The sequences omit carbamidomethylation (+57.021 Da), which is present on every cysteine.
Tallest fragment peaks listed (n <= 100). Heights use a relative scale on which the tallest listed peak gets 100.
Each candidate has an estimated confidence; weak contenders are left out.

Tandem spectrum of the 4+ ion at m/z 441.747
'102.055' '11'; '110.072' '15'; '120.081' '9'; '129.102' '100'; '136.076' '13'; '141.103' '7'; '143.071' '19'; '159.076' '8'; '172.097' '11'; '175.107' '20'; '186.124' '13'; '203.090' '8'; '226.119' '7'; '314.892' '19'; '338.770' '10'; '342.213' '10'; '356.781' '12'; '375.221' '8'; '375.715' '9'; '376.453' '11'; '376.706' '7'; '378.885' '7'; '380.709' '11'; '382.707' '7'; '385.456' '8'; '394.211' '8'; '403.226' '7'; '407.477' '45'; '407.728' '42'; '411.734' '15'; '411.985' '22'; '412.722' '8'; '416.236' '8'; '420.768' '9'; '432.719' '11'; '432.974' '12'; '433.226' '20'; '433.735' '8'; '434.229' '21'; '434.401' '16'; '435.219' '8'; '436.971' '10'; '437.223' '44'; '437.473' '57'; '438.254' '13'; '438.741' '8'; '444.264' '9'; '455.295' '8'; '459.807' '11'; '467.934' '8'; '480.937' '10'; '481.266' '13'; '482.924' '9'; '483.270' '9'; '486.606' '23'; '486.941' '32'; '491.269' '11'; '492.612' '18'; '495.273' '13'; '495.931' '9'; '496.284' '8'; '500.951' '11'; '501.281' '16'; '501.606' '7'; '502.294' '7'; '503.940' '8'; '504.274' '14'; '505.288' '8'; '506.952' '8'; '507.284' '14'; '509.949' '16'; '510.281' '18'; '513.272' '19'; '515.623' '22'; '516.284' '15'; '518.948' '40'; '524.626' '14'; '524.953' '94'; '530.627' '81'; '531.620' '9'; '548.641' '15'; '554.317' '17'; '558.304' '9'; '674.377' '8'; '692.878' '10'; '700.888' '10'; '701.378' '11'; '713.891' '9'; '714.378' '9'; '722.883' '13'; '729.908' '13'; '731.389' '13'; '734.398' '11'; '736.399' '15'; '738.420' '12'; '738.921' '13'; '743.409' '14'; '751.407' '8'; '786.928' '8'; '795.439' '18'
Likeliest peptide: KNVIKEKYGKDATNVG [0.90]
Modifications: none
Elemental formula: C77H130N22O25
Explained intensity: 18%
Cleavages seen: 6 of 15
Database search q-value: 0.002
Measured neutral mass: 1762.959 Da
Residues the ladder does not order: K1-V3, K5-K7, G9-T13, V15-G16
Annotation: y(2) +VG (175.11); y(12)^3+ (437.22); b(3) +KNV (342.21); b(4) +I (455.30); b(7)^2+ +KEK (420.77); b(8)^2+ +Y (502.29); b(13)^2+ (738.42); b(13)^3+ (492.61); b(14)^2+ +N (795.44); b(14)^3+ (530.63); b(2)-NH3 (226.12); b(13)-NH3^2+ (729.91); b(14)-NH3^2+ (786.93); immonium E (102.06); immonium Y (136.08); b(13)^2+ iso1 (738.92)

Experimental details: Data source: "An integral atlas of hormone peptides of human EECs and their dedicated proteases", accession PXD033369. The sample under study is from Homo sapiens. The sample: genotype: CPE knockout. Undigested sample; no protease applied. The measurements were made on Orbitrap Exploris 480.